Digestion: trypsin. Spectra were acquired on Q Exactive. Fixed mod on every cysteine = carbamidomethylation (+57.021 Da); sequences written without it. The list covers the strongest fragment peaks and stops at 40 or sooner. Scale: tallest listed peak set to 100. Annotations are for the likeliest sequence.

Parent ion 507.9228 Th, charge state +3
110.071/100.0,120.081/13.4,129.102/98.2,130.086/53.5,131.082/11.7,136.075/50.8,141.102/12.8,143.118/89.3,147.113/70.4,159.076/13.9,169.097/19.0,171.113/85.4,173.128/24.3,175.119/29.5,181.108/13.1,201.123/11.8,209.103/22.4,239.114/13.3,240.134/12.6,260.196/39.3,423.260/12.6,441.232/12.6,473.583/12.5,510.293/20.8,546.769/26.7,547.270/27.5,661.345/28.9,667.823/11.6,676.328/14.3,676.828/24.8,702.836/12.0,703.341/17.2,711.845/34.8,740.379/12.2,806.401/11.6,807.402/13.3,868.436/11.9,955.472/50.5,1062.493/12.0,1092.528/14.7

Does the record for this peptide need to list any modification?
The answer is no.

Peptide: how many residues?
Number of residues: 14.

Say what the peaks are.
110.071 imm(H), 129.102 y1-H2O, 130.086 y1-NH3, 131.082 internal AS-CO, 136.075 imm(Y), 143.118 a2, 147.113 y1, 159.076 internal AS, 171.113 b2, 239.114 internal TH, 240.134 b3-H2O, 260.196 y2, 423.260 y3, 510.293 y4, 546.769 y9^2, 547.270 y9^2 M+1, 676.328 y12^2, 702.836 y13-H2O^2, 703.341 y13-H2O^2 M+1, 711.845 y13^2, 740.379 y6, 868.436 y7, 955.472 y8, 1092.528 y9

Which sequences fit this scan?
1. VASATHSQTESYLK (confidence 99%)

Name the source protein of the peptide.
Pre-mRNA-splicing factor 18 (PRPF18, A0A671Y6Q3), residues 270 to 283.